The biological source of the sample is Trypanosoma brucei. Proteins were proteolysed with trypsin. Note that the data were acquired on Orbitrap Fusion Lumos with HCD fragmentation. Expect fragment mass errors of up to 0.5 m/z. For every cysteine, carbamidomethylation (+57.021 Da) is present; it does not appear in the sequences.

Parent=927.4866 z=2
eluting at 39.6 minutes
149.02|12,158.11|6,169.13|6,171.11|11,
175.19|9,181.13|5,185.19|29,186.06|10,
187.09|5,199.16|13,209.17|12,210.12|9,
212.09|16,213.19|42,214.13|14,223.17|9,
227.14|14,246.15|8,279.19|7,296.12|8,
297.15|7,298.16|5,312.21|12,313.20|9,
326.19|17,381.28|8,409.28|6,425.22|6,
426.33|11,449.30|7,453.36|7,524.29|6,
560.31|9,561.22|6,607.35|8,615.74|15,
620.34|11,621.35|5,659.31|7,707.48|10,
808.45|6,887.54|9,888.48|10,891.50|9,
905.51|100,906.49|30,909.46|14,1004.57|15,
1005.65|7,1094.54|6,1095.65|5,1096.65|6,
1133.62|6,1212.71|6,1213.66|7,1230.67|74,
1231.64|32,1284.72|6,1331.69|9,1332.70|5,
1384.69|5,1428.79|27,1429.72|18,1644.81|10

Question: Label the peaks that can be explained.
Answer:
y9 905.51
y12 1230.67
b2 213.19
y12 isotope 1231.64
y9 isotope 906.49
a2 185.19
y14 1428.79
y14 isotope 1429.72
y10 1004.57
y12++ 615.74
b3 312.21
y6 620.34
b4 426.33
y7 707.48
y9-NH3 888.48
y13 1331.69
y9-H2O 887.54
b6-NH3 607.35
y12-NH3 1213.66
y9++ 453.36
y4 449.30
y10 isotope 1005.65
y11 1133.62
y8 808.45
b4-NH3 409.28
y12-H2O 1212.71
y13 isotope 1332.70
y6 isotope 621.35

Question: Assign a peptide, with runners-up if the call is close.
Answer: LVVNPTPEVPTSGNSNTK
Est. probability: 99%

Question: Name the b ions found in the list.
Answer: b2, b3 and b4.

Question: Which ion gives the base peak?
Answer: m/z 905.51 is identified as y9, representing the last 9 residues (PTSGNSNTK), charge 1+.

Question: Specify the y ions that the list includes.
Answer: y4, y6, y7, y8, y9, y10, y11, y12, y13 and y14.